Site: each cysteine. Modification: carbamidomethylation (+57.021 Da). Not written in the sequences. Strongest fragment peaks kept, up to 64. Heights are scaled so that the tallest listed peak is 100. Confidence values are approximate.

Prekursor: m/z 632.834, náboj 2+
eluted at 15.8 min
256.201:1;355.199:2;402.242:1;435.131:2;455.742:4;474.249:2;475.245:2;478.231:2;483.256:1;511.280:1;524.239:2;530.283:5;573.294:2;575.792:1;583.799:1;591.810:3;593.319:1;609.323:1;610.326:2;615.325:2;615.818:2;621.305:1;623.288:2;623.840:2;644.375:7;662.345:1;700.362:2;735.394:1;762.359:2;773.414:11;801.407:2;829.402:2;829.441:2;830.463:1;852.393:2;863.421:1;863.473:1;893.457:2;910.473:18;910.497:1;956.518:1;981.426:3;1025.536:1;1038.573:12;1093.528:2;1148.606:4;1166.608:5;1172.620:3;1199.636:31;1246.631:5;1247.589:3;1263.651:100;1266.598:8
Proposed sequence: PEKHEIENLR
Reliability: very strong, 99%
Competing matches: none found
PTMs: none
Molecular formula: C54H89N17O18
Cleavages seen: 5 of 9
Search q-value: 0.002
From protein: Inverted formin-2 (Inf2, Q0GNC1)
Location: 713-722
Organism: Mus musculus
Observed mass: 1263.653 Da
Cleavage: one end was not made by the enzyme
Peak assignments:
256.201:1 = ?;355.199:2 = b3;402.242:1 = y3;435.131:2 = ?;455.742:4 = y7 2+;474.249:2 = b4-H2O;475.245:2 = ?;478.231:2 = ?;483.256:1 = ?;511.280:1 = y8-NH3 2+;524.239:2 = ?;530.283:5 = ?;573.294:2 = ?;575.792:1 = y9-NH3 2+;583.799:1 = ?;591.810:3 = ?;593.319:1 = ?;609.323:1 = ?;610.326:2 = ?;615.325:2 = ?;615.818:2 = ?;621.305:1 = b5;623.288:2 = ?;623.840:2 = parent-H2O 2+;644.375:7 = y5;662.345:1 = ?;700.362:2 = ?;735.394:1 = ?;762.359:2 = ?;773.414:11 = y6;801.407:2 = ?;829.402:2 = ?;829.441:2 = ?;830.463:1 = ?;852.393:2 = ?;863.421:1 = b7;863.473:1 = ?;893.457:2 = y7-NH3;910.473:18 = y7;910.497:1 = ?;956.518:1 = ?;981.426:3 = ?;1025.536:1 = ?;1038.573:12 = y8;1093.528:2 = ?;1148.606:4 = ?;1166.608:5 = ?;1172.620:3 = ?;1199.636:31 = ?;1246.631:5 = ?;1247.589:3 = ?;1263.651:100 = ?;1266.598:8 = ?

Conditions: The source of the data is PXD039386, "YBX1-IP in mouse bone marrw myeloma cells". The sample is from Mus musculus. The sample: material: bone marrow myeloma cells; treatment: immunoprecipitation with anti-YBX1 antibody; extract: YBX1 immunoprecipitate, in-gel trypsin digest. The digesting enzyme was trypsin. Measured on Q Exactive HF (CID).